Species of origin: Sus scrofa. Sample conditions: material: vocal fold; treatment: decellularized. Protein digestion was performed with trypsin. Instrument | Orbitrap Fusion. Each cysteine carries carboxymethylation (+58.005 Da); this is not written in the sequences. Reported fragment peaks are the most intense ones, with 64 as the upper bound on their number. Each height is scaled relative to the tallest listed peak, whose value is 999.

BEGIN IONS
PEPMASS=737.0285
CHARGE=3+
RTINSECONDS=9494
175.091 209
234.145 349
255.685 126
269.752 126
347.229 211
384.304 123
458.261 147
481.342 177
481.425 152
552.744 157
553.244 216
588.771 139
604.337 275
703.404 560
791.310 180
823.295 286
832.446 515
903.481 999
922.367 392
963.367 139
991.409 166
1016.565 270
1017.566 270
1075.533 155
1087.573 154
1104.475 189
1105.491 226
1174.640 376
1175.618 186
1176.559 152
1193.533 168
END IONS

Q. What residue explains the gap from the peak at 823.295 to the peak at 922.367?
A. The observed gap, 99.072, agrees with the residue mass of valine (V), 99.068.

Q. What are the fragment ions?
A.
| m/z | ion |
|---|---|
| 234.145 | y2 +SK |
| 347.229 | y3 +L |
| 604.337 | y5 +EQ |
| 703.404 | y6 +V |
| 832.446 | y7 +E |
| 903.481 | y8 +A |
| 1016.565 | y9 +L |
| 1174.640 | y11 +SA |
| 823.295 | b7 |
| 922.367 | b8 +V |
| 1193.533 | b11 +LSA |
| 458.261 | y4-NH3 |
| 1104.475 | b10-H2O |
| 175.091 | a2 |
| 1017.566 | y9 M+1 |

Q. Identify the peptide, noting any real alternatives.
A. AMDFDQDVLSALAEVEQLSK
Estimated probability: 0.99

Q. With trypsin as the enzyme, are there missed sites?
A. The peptide contains none.